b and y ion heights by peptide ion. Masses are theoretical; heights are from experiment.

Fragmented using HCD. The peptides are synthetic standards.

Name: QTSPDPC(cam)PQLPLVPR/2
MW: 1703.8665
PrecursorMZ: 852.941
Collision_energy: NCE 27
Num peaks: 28
175.119 5 y1
230.114 33 b2
272.172 87 y2
317.146 12 b3
371.240 9 y3
460.290 4 y8²⁺
484.324 2 y4
529.225 12 b5
540.305 2 y9²⁺
581.377 78 y5
588.832 61 y10²⁺
626.278 7 b6
646.345 6 y11²⁺
694.461 9 y6
694.871 66 y12²⁺
738.387 43 y13²⁺
786.309 9 b7
822.520 3 y7
883.361 2 b8
919.572 85 y8
1079.603 6 y9
1124.504 11 b10
1176.656 100 y10
1291.683 9 y11
1334.641 2 b12
1388.735 47 y12
1433.709 9 b13
1475.767 11 y13

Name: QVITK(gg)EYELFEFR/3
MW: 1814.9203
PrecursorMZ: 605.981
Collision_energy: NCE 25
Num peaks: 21
175.119 5 y1
228.134 16 b2
299.653 9 y4²⁺
322.187 19 y2
341.218 4 b3
356.195 14 y5²⁺
407.227 4 b6²⁺
451.230 35 y3
502.248 8 y7²⁺
553.280 5 b8²⁺
598.298 100 y4
609.822 3 b9²⁺
687.838 17 y9²⁺
711.382 79 y5
738.362 41 y10²⁺
794.904 43 y11²⁺
840.425 49 y6
844.438 3 y12²⁺
1003.488 21 y7
1105.552 3 b8
1132.531 9 y8

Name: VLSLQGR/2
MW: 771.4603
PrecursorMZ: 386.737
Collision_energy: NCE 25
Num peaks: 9
175.119 1 y1
213.160 15 b2
232.140 2 y2
300.192 2 b3
337.203 2 y6²⁺
360.199 7 y3
473.283 8 y4
560.315 100 y5
673.399 15 y6

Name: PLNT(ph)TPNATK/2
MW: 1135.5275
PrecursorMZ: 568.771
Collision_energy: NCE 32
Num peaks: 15
147.113 26 y1
211.144 81 b2
248.160 29 y2
319.198 14 y3
325.187 41 b3
433.241 6 y4
463.703 2 y8²⁺
506.201 4 b4
530.293 100 y5
607.249 5 b5
631.341 69 y6
818.344 11 b7
889.382 5 b8
926.398 31 y8
1039.482 16 y9

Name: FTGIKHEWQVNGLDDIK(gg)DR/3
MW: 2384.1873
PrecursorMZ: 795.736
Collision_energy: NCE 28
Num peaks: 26
175.119 24 y1
249.123 23 b2
290.146 9 y2
500.256 10 b8²⁺
523.267 11 y8²⁺
532.284 24 y3
564.285 49 b9²⁺
580.289 12 y9²⁺
613.819 36 b10²⁺
645.368 25 y4
670.841 18 b11²⁺
699.352 24 b12²⁺
760.395 32 y5
786.892 23 y12²⁺
813.425 24 b7
875.422 100 y6
919.943 9 y14²⁺
983.990 13 y15²⁺
988.506 23 y7
999.505 18 b8
1045.527 70 y8
1069.043 15 y17²⁺
1127.563 16 b9
1159.570 84 y9
1226.632 13 b10
1258.639 25 y10